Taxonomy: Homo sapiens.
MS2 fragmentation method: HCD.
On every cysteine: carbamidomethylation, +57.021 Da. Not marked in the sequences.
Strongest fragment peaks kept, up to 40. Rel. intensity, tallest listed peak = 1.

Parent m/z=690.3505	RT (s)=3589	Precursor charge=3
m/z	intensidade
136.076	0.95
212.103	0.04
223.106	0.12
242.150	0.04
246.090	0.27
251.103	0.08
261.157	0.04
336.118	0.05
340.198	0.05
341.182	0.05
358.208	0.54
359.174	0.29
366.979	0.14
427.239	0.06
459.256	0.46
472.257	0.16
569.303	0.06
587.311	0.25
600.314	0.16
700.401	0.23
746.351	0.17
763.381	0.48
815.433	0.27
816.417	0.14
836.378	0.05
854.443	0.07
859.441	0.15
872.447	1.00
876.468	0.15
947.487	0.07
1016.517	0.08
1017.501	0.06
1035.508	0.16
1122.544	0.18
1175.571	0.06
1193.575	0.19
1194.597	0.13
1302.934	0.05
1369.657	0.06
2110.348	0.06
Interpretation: MNLIQYIASYGDLQTPNK (very strong, 99%)
Calculated monoisotopic mass: 2068.0299 Da | Share of listed intensity explained: 92% | Source protein: Autophagy-related protein 2 homolog B (ATG2B, Q96BY7) | Protein's organism: Homo sapiens | Order not fixed by the main ion series: M1-N2, N17-K18
Interpreted peaks:
872.447  y8
136.076  Imm-Y
358.208  y3
763.381  b6
459.256  y4
359.174  b3
246.090  b2
815.433  y7
587.311  y5
700.401  y6
1193.575  y11
1122.544  y10
746.351  b6-NH3
600.314  b5
1035.508  y9
472.257  b4
876.468  b7
859.441  b7-NH3
223.106  int. SY-CO
251.103  int. SY
1016.517  b9-H2O
947.487  b8
854.443  y8-H2O
1175.571  y11-H2O
1369.657  b12
569.303  y5-H2O
1017.501  b9-NH3
341.182  y3-NH3
340.198  y3-H2O
336.118  int. YGD
212.103  int. PN
261.157  y2
242.150  int. IQ